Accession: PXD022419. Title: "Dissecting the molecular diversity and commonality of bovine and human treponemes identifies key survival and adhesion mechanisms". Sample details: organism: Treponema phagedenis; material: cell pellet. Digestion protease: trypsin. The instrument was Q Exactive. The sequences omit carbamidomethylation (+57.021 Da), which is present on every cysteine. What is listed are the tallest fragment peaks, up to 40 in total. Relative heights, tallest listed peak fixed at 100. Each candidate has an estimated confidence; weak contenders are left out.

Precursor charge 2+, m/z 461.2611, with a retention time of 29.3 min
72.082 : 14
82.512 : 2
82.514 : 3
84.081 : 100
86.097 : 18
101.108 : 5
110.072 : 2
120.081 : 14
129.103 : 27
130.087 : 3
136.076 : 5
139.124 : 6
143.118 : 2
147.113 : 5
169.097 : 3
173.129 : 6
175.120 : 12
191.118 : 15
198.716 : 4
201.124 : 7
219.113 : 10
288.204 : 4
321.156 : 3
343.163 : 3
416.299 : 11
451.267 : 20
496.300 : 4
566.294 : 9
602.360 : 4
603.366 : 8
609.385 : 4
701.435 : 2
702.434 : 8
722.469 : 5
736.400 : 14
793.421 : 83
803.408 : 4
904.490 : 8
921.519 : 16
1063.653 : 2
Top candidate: KGGLDLYR (99%)
Formula: C41H68N12O12; Monoisotopic mass: 920.5080 Da; Share of listed intensity explained: 61%; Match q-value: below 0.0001; Residues whose order the peaks leave open: G3-L4, L6-Y7
Assigned peaks:
72.082 : 14 none
82.512 : 2 none
82.514 : 3 none
84.081 : 100 imm K-NH3
86.097 : 18 imm L/I
101.108 : 5 a1
110.072 : 2 none
120.081 : 14 none
129.103 : 27 none
130.087 : 3 none
136.076 : 5 imm Y
139.124 : 6 none
143.118 : 2 none
147.113 : 5 none
169.097 : 3 b2-NH3
173.129 : 6 none
175.120 : 12 y1
191.118 : 15 none
198.716 : 4 none
201.124 : 7 none
219.113 : 10 none
288.204 : 4 none
321.156 : 3 y2-NH3
343.163 : 3 internal-GGLD
416.299 : 11 none
451.267 : 20 y3
496.300 : 4 none
566.294 : 9 y4
602.360 : 4 none
603.366 : 8 none
609.385 : 4 none
701.435 : 2 none
702.434 : 8 none
722.469 : 5 none
736.400 : 14 y6
793.421 : 83 y7
803.408 : 4 none
904.490 : 8 none
921.519 : 16 prec
1063.653 : 2 none